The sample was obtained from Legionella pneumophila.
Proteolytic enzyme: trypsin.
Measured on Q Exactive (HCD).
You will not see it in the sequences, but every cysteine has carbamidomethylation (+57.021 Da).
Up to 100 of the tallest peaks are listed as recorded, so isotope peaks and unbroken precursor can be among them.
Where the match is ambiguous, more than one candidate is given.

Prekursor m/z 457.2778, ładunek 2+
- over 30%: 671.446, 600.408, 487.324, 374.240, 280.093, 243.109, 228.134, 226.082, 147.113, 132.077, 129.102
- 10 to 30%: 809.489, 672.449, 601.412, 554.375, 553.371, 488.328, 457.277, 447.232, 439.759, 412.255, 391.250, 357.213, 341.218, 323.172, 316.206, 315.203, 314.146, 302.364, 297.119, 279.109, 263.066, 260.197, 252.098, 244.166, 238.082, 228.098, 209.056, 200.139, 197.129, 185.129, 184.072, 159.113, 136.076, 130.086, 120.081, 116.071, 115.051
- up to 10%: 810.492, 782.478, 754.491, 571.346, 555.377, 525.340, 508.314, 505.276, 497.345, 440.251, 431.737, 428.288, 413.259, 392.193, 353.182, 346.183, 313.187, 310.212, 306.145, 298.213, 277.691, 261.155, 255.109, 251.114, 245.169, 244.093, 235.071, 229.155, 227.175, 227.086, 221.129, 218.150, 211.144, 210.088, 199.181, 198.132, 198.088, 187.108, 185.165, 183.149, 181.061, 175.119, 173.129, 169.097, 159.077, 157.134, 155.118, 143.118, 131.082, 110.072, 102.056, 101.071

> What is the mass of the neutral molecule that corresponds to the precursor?
912.541 Da [(m/z − 1.00728) × 2].

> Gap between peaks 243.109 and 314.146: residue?
The residue mass of alanine (A) is 71.037, which matches the gap of 71.037.

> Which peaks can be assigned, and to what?
y6: 671.446
y5: 600.408
y4: 487.324
b2-NH3: 226.082
b2: 243.109
y1: 147.113
y3: 374.240
y1-H2O: 129.102
int(LLN): 341.218
y6 13C: 672.449
y4²⁺: 244.166
int(ALLN): 412.255
y2: 260.197
y5 13C: 601.412
b3: 314.146
y1-NH3: 130.086
y3-NH3: 357.213
b3-NH3: 297.119
y4 13C: 488.328
p²⁺: 457.277
int(ALL): 298.213
y7-NH3: 782.478
int(ALLN) 13C: 413.259
immonium Q: 101.071
int(QAL): 313.187
b2-NH3 13C: 227.086

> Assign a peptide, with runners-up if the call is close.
{"NQALLNIK": "confident, 99%"}

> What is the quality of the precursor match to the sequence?
+1.9 ppm, based on a calculated m/z of 457.2769.